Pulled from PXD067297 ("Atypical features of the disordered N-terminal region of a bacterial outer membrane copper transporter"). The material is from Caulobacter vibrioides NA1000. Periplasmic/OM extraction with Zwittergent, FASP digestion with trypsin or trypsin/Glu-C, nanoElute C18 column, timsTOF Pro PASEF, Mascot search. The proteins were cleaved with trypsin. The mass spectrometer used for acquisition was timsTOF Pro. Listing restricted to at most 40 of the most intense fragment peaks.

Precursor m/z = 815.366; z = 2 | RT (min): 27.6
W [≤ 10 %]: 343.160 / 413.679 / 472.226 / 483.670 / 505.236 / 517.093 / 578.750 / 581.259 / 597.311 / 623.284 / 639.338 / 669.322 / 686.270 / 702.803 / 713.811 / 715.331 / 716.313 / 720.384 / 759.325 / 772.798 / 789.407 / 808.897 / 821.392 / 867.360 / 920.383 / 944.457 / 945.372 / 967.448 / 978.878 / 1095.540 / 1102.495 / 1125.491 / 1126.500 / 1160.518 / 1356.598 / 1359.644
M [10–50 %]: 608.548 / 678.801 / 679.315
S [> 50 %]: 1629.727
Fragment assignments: [(505.236, "y(5)+"), (1356.598, "y(12)+"), (678.801, "y(12)++"), (472.226, "b(4)+"), (1125.491, "b(9)+"), (1629.727, "precursor+"), (1126.500, "b(9)+ isotope")]
Top candidate: LC(cam)PTGC(cam)WLHGEGSR, probability 60%; another sequence or form, probability 40%